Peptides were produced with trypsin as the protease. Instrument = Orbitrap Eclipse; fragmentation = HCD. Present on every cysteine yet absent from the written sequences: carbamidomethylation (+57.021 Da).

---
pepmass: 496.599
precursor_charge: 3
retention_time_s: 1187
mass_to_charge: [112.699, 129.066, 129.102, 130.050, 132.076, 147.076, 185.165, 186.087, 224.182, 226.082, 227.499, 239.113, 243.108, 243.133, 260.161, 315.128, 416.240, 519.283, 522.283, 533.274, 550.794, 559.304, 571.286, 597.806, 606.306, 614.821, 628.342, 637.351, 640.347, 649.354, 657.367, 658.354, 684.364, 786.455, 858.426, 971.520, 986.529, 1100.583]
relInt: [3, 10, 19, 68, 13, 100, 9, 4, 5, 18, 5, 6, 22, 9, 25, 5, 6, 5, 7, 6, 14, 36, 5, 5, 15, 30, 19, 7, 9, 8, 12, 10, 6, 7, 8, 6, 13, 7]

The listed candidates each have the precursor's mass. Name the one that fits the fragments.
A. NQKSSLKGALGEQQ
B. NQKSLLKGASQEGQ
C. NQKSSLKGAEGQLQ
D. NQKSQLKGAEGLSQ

C - NQKSSLKGAEGQLQ.

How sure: 0.99
Peak annotations: {"y1+ +Q": 147.08, "y2+ +L": 260.16, "y11++": 559.30, "b2+ +NQ": 243.11, "b6+": 658.35, "b7+ +K": 786.46, "b10++ +GAE": 522.28, "b11+ +G": 1100.58, "b11++": 550.79, "b12++ +Q": 614.82, "y1-H2O+": 129.07, "y1-NH3+": 130.05, "y2-NH3+": 243.13, "b2-NH3+": 226.08, "b6-H2O+": 640.35, "b12-NH3++": 606.31, "internal GQ": 186.09}